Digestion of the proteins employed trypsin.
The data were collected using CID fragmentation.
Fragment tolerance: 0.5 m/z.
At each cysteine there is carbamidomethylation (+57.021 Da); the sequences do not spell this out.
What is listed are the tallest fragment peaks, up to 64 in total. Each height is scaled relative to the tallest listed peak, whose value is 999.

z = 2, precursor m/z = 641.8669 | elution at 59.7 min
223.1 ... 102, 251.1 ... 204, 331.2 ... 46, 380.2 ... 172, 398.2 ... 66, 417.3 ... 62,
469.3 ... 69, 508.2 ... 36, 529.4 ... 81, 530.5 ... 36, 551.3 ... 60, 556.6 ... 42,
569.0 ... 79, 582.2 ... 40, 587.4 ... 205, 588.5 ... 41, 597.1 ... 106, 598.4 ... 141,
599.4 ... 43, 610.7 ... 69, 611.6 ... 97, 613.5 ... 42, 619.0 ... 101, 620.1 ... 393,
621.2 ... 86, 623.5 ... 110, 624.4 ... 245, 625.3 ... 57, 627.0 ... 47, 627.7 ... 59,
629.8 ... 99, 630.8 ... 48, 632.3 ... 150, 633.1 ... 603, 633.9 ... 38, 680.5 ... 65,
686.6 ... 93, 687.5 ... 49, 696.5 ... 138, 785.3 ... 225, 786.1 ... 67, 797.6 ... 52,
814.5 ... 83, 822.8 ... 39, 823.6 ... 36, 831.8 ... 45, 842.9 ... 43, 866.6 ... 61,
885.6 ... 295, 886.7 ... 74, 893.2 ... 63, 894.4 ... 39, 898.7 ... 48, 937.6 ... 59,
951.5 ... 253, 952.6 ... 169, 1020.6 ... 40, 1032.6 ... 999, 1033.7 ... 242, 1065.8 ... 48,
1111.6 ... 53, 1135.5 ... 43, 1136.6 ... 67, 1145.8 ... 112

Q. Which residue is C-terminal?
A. Lysine, written K.

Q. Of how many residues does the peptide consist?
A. It has 12 residues.

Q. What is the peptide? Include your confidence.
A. HLFAQVGLAQAK (confidence 99%)

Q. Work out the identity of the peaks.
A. 1032.6 y10+; 633.1 prec-H2O++; 885.6 y9+; 1033.7 y10+ isotope; 587.4 y6+; 251.1 b2+; 380.2 b3-H2O+; 696.5 b6+; 1145.8 y11+; 597.1 b5+; 223.1 a2+; 686.6 y7+; 814.5 y8+; 886.7 y9+ isotope; 469.3 b4+; 1136.6 b11+; 398.2 b3+; 417.3 y4+; 866.6 b8+; 937.6 b9+; 797.6 y8-NH3+; 687.5 y7+ isotope; 1065.8 b10+; 588.5 y6+ isotope